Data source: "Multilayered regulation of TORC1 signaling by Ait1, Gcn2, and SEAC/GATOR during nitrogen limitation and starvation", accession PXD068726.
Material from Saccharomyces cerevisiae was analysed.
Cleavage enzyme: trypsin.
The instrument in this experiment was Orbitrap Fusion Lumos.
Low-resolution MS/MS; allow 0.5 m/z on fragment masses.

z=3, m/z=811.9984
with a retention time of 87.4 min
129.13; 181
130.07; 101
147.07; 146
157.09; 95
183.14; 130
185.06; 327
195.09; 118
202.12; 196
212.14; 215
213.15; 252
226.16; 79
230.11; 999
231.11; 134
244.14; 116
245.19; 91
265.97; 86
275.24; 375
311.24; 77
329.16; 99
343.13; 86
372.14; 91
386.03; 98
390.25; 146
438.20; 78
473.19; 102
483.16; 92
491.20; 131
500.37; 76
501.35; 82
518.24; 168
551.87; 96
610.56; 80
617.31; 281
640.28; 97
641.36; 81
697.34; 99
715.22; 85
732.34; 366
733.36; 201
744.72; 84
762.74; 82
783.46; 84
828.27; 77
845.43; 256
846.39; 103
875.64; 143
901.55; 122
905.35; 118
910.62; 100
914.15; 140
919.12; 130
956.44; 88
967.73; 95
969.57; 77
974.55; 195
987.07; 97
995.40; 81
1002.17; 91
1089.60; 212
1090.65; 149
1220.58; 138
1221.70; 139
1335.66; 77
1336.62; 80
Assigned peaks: 230.11 b(2) | 275.24 y(2) | 732.34 y(6) | 617.31 y(5) | 845.43 y(7) | 213.15 b(2)-NH3 | 212.14 b(2)-H2O | 1089.60 y(9) | 733.36 y(6) isotope | 202.12 a(2) | 974.55 y(8) | 129.13 y(1)-H2O | 518.24 y(4) | 1090.65 y(9) isotope | 147.07 y(1) | 390.25 y(3) | 1220.58 y(10) | 919.12 y(16)-H3PO4++ | 846.39 y(7) isotope | 329.16 b(3) | 483.16 b(5)-NH3 | 783.46 y(13)++ | 501.35 b(10)-H3PO4++ or y(4)-NH3 | 1336.62 y(11) isotope | 1335.66 y(11) | 311.24 b(3)-H2O
Ranked matches:
1. DNVGNSS(+79.97)DTEDMDEIDVQDKK - 0.65
2. DNVGNS(+79.97)SDTEDMDEIDVQDKK - 0.25
3. DNVGNSSDT(+79.97)EDMDEIDVQDKK - 0.05
From protein: Nucleus-vacuole junction protein 2 (NVJ2, Q06833)
Protein positions: 616-636
Organism: Saccharomyces cerevisiae